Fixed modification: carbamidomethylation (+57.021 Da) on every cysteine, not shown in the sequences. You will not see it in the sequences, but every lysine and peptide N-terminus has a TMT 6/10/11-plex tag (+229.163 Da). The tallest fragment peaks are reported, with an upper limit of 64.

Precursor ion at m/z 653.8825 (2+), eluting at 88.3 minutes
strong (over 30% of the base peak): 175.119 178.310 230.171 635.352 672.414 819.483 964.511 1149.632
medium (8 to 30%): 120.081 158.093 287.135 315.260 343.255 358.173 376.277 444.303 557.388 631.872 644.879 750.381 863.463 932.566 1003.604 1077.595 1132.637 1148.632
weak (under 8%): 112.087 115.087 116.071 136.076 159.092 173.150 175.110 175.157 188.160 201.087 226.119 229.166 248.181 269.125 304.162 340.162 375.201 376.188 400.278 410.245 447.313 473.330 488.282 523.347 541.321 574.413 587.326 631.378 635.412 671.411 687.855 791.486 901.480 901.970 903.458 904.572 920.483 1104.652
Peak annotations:
175.12	y(1)
304.16	y(2)
375.20	y(3)
488.28	y(4)
635.35	y(5)
750.38	y(6)
863.46	y(7)
964.51	y(8)
343.26	b(1)
444.30	b(2)
557.39	b(3)
672.41	b(4)
819.48	b(5)
932.57	b(6)
1003.60	b(7)
1132.64	b(8)
158.09	y(1)-NH3
287.14	y(2)-NH3
358.17	y(3)-NH3
315.26	a(1)
791.49	a(5)
904.57	a(6)
1104.65	a(8)
644.88	precursor-H2O^2+
201.09	internal AE
376.19	internal IDF
112.09	imm. R-NH3
120.08	imm. F
230.17	whole tag
Assignment: LTIDFIAER 0.99
Mods: only the fixed ones
Molecular formula: C57[13C]4H100N13[15N]O17
Monoisotopic mass: 1305.7495 Da
Precursor error: +0.7 ppm
Matched intensity: 71%
Order taken from the database: none

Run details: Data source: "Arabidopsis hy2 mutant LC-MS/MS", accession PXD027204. Sample organism: Arabidopsis thaliana. Conditions of this sample: strain: Col-4; material: seedlings; genotype: wild type; medium: half-strength Murashige and Skoog, 1% sucrose, agar; fraction: 5. Proteins were subjected to digestion with trypsin. Tandem mass spectra were obtained on Orbitrap Fusion Lumos by means of HCD fragmentation.